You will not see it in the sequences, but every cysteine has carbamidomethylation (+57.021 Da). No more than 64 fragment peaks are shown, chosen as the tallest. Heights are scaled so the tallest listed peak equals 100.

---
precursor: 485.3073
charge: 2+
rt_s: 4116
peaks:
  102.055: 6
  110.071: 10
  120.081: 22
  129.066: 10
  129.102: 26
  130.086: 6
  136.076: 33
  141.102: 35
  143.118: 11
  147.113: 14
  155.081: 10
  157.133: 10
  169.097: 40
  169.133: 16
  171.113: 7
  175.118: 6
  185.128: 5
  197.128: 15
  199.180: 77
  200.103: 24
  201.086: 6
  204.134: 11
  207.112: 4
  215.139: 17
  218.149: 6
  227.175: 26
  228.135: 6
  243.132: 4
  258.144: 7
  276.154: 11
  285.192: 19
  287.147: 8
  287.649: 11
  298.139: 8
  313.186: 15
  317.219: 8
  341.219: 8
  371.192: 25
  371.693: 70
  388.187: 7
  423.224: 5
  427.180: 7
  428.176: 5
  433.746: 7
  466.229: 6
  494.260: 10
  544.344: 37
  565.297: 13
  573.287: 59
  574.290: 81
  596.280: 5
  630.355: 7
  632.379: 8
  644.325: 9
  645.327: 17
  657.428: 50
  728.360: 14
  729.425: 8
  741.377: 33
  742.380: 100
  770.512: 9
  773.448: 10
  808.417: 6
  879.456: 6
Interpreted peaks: 147.113 (y1 +K), 204.134 (y2 +G), 317.219 (y3 +I), 544.344 (y6 +GGL), 657.428 (y7 +I), 770.512 (y8 +I), 129.066 (b2 +AG), 200.103 (b3 +A), 313.186 (b4 +I), 129.102 (y1-H2O), 130.086 (y1-NH3), 285.192 (a4)
Leading candidate: AGAIIGGLIGK, confident
Modifications: none
Calculated mass: 968.6019 Da
Error: -1.9 ppm
Explained intensity: 20%
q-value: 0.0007
Measured neutral mass: 968.600 Da
Termini: one end was not made by the enzyme

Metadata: Protease used: trypsin. The mass spectrometer used was Orbitrap Exploris 480, with HCD as the fragmentation method.